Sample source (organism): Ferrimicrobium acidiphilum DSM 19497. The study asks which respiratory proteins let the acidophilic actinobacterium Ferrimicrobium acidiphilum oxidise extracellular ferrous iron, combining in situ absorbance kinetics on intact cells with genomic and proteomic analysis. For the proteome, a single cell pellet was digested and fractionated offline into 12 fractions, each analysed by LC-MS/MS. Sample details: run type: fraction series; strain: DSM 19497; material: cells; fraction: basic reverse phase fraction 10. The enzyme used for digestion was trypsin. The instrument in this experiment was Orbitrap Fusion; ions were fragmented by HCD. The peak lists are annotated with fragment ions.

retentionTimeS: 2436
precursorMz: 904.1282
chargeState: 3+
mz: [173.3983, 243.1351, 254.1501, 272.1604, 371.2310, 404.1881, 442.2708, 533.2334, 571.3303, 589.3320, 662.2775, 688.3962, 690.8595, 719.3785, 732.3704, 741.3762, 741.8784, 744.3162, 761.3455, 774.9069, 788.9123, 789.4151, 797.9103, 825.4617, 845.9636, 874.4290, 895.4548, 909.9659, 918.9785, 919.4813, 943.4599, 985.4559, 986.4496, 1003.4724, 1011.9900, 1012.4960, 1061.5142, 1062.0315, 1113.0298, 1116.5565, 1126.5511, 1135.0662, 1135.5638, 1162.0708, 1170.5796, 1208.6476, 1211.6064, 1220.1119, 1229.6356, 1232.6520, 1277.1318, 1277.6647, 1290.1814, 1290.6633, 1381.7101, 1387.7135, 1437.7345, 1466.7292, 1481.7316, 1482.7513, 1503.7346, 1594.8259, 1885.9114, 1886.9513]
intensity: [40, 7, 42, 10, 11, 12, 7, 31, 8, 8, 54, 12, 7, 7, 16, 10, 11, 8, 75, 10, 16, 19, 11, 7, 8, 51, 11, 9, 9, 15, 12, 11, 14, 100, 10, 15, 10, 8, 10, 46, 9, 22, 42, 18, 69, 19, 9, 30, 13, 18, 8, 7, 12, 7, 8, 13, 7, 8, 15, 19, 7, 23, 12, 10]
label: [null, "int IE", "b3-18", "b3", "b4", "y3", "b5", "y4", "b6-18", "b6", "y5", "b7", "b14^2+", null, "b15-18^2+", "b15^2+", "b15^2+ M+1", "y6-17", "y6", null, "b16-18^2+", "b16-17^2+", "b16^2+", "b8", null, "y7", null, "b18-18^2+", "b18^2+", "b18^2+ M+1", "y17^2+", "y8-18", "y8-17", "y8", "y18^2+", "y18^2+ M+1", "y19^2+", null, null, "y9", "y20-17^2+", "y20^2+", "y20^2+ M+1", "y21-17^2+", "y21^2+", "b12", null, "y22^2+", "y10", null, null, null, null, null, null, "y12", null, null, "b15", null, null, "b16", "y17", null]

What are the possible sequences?
GTLVAFVHPQSAN[Deamidated]GTLIELVEERDN, good